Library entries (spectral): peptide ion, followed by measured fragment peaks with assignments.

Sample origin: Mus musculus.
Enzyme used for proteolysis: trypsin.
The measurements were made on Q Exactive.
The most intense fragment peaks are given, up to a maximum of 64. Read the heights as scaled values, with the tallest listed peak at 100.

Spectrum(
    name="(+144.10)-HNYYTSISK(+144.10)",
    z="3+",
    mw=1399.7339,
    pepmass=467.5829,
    peak_mz=[104.11, 107.05, 110.07, 119.05, 136.08, 145.11, 161.09, 163.12, 171.08, 173.13, 179.07, 181.07, 189.09, 198.61, 201.12, 202.09, 228.18, 238.15, 246.19, 247.11, 250.12, 254.17, 257.63, 265.64, 266.14, 280.14, 282.17, 291.21, 299.14, 301.20, 339.16, 347.67, 348.24, 360.24, 368.22, 376.24, 378.25, 395.21, 396.21, 402.21, 403.19, 410.17, 418.25, 432.71, 437.70, 438.16, 473.32, 491.33, 531.28, 557.27, 559.28, 560.35, 570.81, 578.36, 628.33, 643.39, 661.39, 679.41, 694.34, 722.34, 805.38, 848.38, 874.40, 892.41],
    intensity=[1, 1, 4, 2, 77, 9, 2, 4, 4, 14, 5, 2, 2, 5, 2, 2, 3, 1, 2, 2, 2, 1, 8, 1, 28, 7, 10, 28, 1, 2, 2, 5, 2, 4, 2, 4, 100, 1, 31, 1, 4, 2, 2, 3, 1, 1, 1, 17, 18, 2, 38, 2, 1, 21, 1, 2, 2, 10, 6, 7, 4, 1, 3, 2],
    label=["", "", "imm(H)", "", "imm(Y)", "cleaved tag", "int. TS-CO", "", "int. TS-H2O", "int. SI-CO", "", "", "int. TS", "b2²⁺", "int. SI", "", "", "", "", "", "", "a1", "", "", "", "b3²⁺", "b1", "y1", "", "", "", "", "", "y2-H2O", "a2", "", "y2", "", "b2", "", "b5-H2O²⁺", "", "", "", "", "", "y3-H2O", "y3", "a3", "", "b3", "y4-H2O", "", "y4", "", "", "", "y5", "a4", "b4", "b5-H2O", "", "", "b6-H2O"]
)
ID confidence: 0.99

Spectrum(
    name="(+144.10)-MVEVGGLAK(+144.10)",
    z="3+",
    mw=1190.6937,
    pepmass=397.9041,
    peak_mz=[101.07, 102.06, 110.07, 120.08, 130.05, 136.08, 143.12, 145.11, 154.05, 155.08, 158.09, 159.09, 163.12, 169.13, 173.13, 175.12, 181.10, 183.11, 197.13, 220.64, 228.18, 244.18, 246.19, 248.15, 258.19, 274.15, 274.19, 276.15, 280.17, 288.20, 290.69, 291.21, 292.18, 301.20, 302.20, 304.68, 333.20, 358.22, 359.20, 360.20, 362.25, 375.22, 375.24, 378.25, 386.26, 387.24, 400.26, 402.25, 404.30, 419.27, 438.28, 440.27, 443.31, 459.28, 461.32, 464.78, 471.30, 476.27, 504.26, 518.28, 589.38, 603.33, 660.35, 717.38],
    intensity=[4, 12, 45, 28, 5, 30, 8, 42, 5, 4, 10, 11, 5, 7, 5, 30, 10, 4, 16, 5, 10, 6, 8, 4, 5, 6, 13, 14, 12, 5, 8, 100, 7, 22, 10, 13, 14, 9, 5, 4, 57, 10, 4, 7, 18, 9, 12, 36, 14, 6, 7, 4, 7, 4, 11, 11, 12, 8, 39, 7, 4, 5, 4, 5],
    label=["", "imm(E)", "", "", "", "", "", "cleaved tag", "", "", "", "", "", "", "", "", "", "", "", "", "", "", "", "a1", "", "", "y1-NH3", "b1", "", "", "", "y1", "", "", "", "", "", "", "", "", "y2", "b2", "", "", "", "", "", "", "", "", "", "", "", "", "", "", "", "a3", "b3", "", "y5", "b4", "b5", "b6"]
)
ID confidence: 0.99

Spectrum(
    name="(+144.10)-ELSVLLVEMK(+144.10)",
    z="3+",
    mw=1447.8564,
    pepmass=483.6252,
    peak_mz=[102.06, 103.48, 104.39, 110.07, 110.08, 111.04, 120.08, 126.08, 127.11, 129.05, 136.08, 144.11, 145.11, 146.51, 154.05, 159.09, 163.12, 166.09, 167.08, 169.08, 169.10, 170.39, 175.12, 187.09, 188.15, 192.89, 258.19, 277.16, 283.81, 291.22, 294.18, 297.12, 300.13, 311.25, 322.23, 333.05, 338.54, 371.28, 375.17, 422.26, 452.26, 455.31, 456.26, 461.32, 465.81, 474.27, 533.29, 548.84, 551.30, 555.33, 559.32, 573.34, 593.34, 618.30, 623.28, 635.29, 650.37, 668.34, 686.42, 708.37],
    intensity=[14, 7, 7, 20, 8, 25, 47, 9, 12, 10, 32, 10, 31, 10, 17, 70, 14, 17, 13, 14, 13, 13, 23, 23, 10, 11, 21, 16, 12, 100, 17, 20, 17, 25, 24, 15, 13, 38, 22, 76, 13, 16, 24, 17, 13, 37, 30, 16, 67, 64, 15, 60, 12, 17, 15, 28, 23, 14, 59, 29],
    label=["imm(E)", "", "", "", "", "", "", "", "", "", "", "", "cleaved tag", "", "", "", "", "", "", "", "", "", "", "", "", "", "", "", "", "y1", "", "", "", "", "", "", "", "", "", "y2", "", "", "b3-H2O", "", "", "b3", "y3-H2O", "", "y3", "b4-H2O", "", "b4", "", "", "", "", "y4", "", "b5", ""]
)
ID confidence: 0.99